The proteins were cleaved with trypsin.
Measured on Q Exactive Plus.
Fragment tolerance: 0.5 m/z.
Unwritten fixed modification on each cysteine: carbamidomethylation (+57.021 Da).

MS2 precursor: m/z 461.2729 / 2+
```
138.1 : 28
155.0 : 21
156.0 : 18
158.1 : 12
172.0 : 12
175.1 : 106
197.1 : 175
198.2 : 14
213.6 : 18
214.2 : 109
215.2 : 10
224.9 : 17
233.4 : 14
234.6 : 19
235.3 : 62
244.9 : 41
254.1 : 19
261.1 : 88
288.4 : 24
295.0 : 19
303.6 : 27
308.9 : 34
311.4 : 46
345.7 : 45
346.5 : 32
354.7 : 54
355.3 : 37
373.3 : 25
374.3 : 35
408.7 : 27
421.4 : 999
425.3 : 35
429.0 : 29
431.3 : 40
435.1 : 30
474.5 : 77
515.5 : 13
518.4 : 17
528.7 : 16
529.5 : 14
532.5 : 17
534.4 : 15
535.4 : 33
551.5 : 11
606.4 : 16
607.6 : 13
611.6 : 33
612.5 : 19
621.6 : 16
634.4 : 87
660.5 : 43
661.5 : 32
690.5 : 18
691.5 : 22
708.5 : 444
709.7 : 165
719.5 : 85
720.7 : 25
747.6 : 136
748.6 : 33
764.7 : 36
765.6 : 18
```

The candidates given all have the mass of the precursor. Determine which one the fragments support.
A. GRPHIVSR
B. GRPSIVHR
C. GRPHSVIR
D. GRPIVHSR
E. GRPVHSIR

C (GRPHSVIR). Matches among the b and y ions: 11 for A, 8 for B, 13 for C, 9 for D and 10 for E.

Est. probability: 99%
What each peak is: y6 at 708.5 | b2-NH3 at 197.1 | y6 isotope at 709.7 | b7 at 747.6 | b2 at 214.2 | y1 at 175.1 | b6 at 634.4 | a7 at 719.5 | y4 at 474.5 | b3 at 311.4 | b4-NH3 at 431.3 | b5 at 535.4 | b7 isotope at 748.6 | y5 at 611.6 | y2 at 288.4 | y6-NH3 at 691.5